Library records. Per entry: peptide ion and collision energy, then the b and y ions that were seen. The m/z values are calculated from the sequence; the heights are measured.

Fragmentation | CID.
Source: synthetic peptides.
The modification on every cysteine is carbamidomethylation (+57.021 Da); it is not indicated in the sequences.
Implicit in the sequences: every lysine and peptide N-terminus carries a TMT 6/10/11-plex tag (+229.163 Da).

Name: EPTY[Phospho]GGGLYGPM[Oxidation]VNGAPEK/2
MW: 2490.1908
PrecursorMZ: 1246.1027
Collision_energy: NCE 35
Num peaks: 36
359.213 4 b1+
376.276 11 y1+
505.318 2 y2+
557.313 1 b3+
602.371 71 y3+
673.408 9 y4+
730.430 22 y5+
760.903 2 y12++
800.343 11 b4+
817.924 2 y14++
844.473 29 y6+
846.435 4 y15++
857.364 4 b5+
914.386 10 b6+
943.541 12 y7+
967.950 6 y16++
971.407 17 b7+
1018.474 4 y17++
1067.000 28 y18++
1084.491 46 b8+
1090.576 7 y8+
1187.629 100 y9+
1247.555 2 b9+
1304.576 28 b10+
1401.629 3 b11+
1407.714 22 y11+
1520.798 6 y12+
1548.664 3 b12+
1577.819 3 y13+
1634.841 5 y14+
1647.733 11 b13+
1691.862 6 y15+
1761.776 10 b14+
1818.797 3 b15+
1889.834 29 b16+
1986.887 2 b17+

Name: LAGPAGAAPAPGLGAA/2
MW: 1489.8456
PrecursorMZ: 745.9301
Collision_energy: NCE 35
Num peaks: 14
343.254 1 b1+
414.291 2 b2+
485.272 75 y6+
639.403 4 b5+
653.362 44 y8+
696.424 2 b6+
724.399 19 y9+
767.461 22 b7+
838.498 67 b8+
852.457 3 y11+
935.551 1 b9+
1006.588 100 b10+
1077.569 2 y14+
1160.662 1 b12+

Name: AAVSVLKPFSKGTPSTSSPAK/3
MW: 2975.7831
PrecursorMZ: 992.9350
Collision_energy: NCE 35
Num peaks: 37
301.207 8 b1+
372.244 17 b2+
376.276 33 y1+
471.313 25 b3+
502.285 8 y8++
544.366 50 y3+
558.345 17 b4+
564.381 33 b7++
631.398 17 y4+
657.413 25 b5+
686.442 8 b9++
718.430 17 y5+
759.948 8 y11++
770.497 25 b6+
803.464 17 y12++
819.477 33 y6+
876.998 17 y13++
906.509 25 y7+
908.587 25 b11++
925.525 100 y14++
937.098 42 b12++
1003.562 50 y8+
1104.610 58 y9+
1127.755 67 b7+
1130.188 33 b16++
1160.696 25 y16++
1161.631 50 y10+
1173.704 33 b17++
1210.230 25 y17++
1217.220 33 b18++
1224.808 8 b8+
1253.746 92 y18++
1301.265 25 b20++
1303.280 25 y19++
1338.799 42 y20++
1371.876 8 b9+
1850.042 25 y14+

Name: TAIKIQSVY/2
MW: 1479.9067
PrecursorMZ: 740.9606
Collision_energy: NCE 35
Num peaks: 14
331.218 5 b1+
402.255 8 b2+
436.802 19 b4++
493.344 21 b5++
515.339 7 b3+
557.373 61 b6++
600.889 100 b7++
650.424 79 b8++
872.597 7 b4+
966.582 11 y6+
985.681 5 b5+
1079.666 6 y7+
1113.740 2 b6+
1150.703 8 y8+